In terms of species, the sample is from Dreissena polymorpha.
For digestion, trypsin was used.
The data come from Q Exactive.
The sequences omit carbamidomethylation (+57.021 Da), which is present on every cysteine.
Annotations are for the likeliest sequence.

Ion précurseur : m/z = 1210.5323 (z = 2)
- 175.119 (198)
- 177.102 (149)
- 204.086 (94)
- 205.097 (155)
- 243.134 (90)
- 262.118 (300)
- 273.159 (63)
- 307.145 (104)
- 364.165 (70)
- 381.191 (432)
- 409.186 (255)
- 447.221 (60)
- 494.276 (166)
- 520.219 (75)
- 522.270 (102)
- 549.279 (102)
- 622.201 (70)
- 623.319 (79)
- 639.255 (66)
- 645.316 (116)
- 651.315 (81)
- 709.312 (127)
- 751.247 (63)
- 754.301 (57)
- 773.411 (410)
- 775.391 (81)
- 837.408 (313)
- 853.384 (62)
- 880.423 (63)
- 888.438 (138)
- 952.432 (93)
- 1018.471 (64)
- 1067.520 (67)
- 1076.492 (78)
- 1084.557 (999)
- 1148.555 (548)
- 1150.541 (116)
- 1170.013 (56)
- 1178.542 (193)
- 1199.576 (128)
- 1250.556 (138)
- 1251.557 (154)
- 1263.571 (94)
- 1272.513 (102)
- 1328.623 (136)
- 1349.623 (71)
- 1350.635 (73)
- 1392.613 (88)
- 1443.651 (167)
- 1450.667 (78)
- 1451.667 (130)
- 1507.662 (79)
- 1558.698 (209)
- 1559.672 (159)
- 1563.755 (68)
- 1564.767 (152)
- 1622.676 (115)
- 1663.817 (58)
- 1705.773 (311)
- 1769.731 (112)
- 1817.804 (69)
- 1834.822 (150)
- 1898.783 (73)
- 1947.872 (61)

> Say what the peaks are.
175.119	y1 +R
549.279	y4 +NLM[Oxidation]
709.312	y5 +C
837.408	y6 +K
952.432	y7 +D
1148.555	y9 +PV
1263.571	y10 +D
1392.613	y11 +E
1507.662	y12 +D
1622.676	y13 +D
1769.731	y14 +F
1898.783	y15 +E
205.097	b2 +GF
262.118	b3 +G
409.186	b4 +F
522.270	b5 +I
651.315	b6 +E
1272.513	b11
645.316	y5-CH4SO
773.411	y6-CH4SO
888.438	y7-CH4SO
1084.557	y9-CH4SO
1199.576	y10-CH4SO
1328.623	y11-CH4SO
1443.651	y12-CH4SO
1947.872	y16-CH4SO
177.102	a2
381.191	a4
494.276	a5
623.319	a6
447.221	internal GFIE

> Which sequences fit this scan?
GFGFIEFDDEDPVDKCNLM[Oxidation]R (prob. 99%)
Looks chimeric with: ALTDAGNNVLTVTMQDCNNVIR (2+), giving y6 775.391, y8 1018.471, y10 1250.556, y11 1349.623, y12 1450.667, y13 1563.755